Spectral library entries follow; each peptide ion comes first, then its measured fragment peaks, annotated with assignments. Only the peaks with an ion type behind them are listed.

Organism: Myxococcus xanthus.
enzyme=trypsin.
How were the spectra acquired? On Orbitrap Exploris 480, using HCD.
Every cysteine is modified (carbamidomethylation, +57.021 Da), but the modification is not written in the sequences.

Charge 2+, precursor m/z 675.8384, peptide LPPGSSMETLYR
338.184, int 3 [y2]
451.265, int 2 [y3]
552.316, int 2 [y4]
561.766, int 2 [y10-H2O^2]
570.771, int 20 [y10^2]
610.292, int 3 [y11-H2O^2]
619.298, int 100 [y11^2]
666.835, int 3 [prec-H2O^2]
681.356, int 2 [y5]
812.404, int 2 [y6]
899.428, int 4 [y7]
986.468, int 2 [y8]
1043.484, int 9 [y9]
1122.538, int 2 [y10-H2O]
1140.535, int 80 [y10]
1237.598, int 2 [y11]
Match probability: 99%

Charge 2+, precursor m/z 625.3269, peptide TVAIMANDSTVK
254.151, int 5 [b3-H2O]
272.161, int 100 [b3]
357.250, int 9 [a4]
385.245, int 11 [b4]
434.267, int 14 [y4]
663.329, int 19 [y6]
734.369, int 44 [y7]
865.408, int 46 [y8]
978.491, int 17 [y9]
1049.536, int 29 [y10]
Match probability: 99%

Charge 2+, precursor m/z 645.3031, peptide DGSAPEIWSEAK
260.088, int 38 [b3]
313.114, int 28 [b4-H2O]
329.183, int 3 [y3-H2O]
331.124, int 5 [b4]
340.187, int 10 [int PEI]
347.194, int 3 [y3]
434.225, int 14 [y4]
471.237, int 2 [y8-H2O^2]
474.201, int 2 [int WSEA]
480.245, int 52 [y8^2]
515.764, int 4 [y9^2]
516.264, int 4 [y9^2 13C]
526.263, int 3 [int PEIW]
550.273, int 2 [y10-H2O^2]
613.302, int 2 [int PEIWS]
620.304, int 21 [y5]
733.388, int 17 [y6]
742.340, int 4 [int PEIWSE]
844.424, int 2 [y7-H2O]
862.429, int 12 [y7]
941.468, int 3 [y8-H2O]
959.483, int 100 [y8]
1030.518, int 10 [y9]
1117.544, int 2 [y10]
Match probability: 99%

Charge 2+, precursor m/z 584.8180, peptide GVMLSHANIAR
288.138, int 43 [b3]
332.164, int 4 [int MLS]
341.193, int 26 [y6^2]
359.241, int 5 [y3]
373.227, int 4 [a4]
384.710, int 31 [y7^2]
401.222, int 4 [b4]
441.251, int 28 [y8^2]
456.257, int 8 [y4-NH3]
473.283, int 15 [y4]
488.254, int 3 [b5]
506.772, int 50 [y9^2]
544.321, int 39 [y5]
556.305, int 5 [y10^2]
575.811, int 8 [prec-H2O^2]
576.312, int 9 [prec-H2O^2 13C]
625.313, int 3 [b6]
681.380, int 48 [y6]
696.352, int 5 [b7]
750.402, int 5 [y7-H2O]
751.391, int 5 [y7-NH3]
768.411, int 100 [y7]
810.398, int 3 [b8]
881.496, int 44 [y8]
966.515, int 3 [a10]
994.523, int 6 [b10]
1012.537, int 27 [y9]
Match probability: 99%